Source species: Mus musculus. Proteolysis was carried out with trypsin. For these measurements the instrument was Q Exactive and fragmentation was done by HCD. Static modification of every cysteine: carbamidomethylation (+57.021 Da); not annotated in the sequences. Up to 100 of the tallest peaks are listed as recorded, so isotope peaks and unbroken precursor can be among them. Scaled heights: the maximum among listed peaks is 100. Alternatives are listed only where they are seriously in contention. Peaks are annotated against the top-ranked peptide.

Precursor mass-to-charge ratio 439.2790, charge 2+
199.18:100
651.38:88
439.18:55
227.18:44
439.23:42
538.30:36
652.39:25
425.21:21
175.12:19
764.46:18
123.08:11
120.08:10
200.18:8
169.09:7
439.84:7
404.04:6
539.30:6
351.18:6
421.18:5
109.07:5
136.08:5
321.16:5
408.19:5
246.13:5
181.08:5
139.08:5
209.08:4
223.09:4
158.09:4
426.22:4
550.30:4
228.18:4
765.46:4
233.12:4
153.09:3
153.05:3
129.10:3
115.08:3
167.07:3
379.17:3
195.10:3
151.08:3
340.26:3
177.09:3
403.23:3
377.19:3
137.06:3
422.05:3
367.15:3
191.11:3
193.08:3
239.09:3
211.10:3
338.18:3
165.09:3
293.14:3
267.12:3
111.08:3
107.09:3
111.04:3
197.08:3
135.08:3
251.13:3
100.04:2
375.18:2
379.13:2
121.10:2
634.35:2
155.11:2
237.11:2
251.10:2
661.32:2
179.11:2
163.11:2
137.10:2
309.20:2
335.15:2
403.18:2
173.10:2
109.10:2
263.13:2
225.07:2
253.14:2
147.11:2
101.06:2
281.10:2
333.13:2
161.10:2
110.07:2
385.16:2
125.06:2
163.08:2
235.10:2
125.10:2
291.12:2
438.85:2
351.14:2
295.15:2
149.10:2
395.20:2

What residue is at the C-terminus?
It is arginine (R).

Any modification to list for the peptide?
None.

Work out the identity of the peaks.
- 175.12: y1 +R
- 338.18: y2 +Y
- 425.21: y3 +S
- 538.30: y4 +L
- 651.38: y5 +L
- 764.46: y6 +L
- 227.18: b2 +LL
- 340.26: b3 +L
- 158.09: y1-NH3
- 321.16: y2-NH3
- 408.19: y3-NH3
- 634.35: y5-NH3
- 199.18: a2
- 251.10: int. SY
- 136.08: imm Y
- 200.18: a2 iso1
- 228.18: b2 iso1
- 426.22: y3 iso1
- 539.30: y4 iso1
- 652.39: y5 iso1
- 765.46: y6 iso1

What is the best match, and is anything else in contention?
LLLLSYR [99%]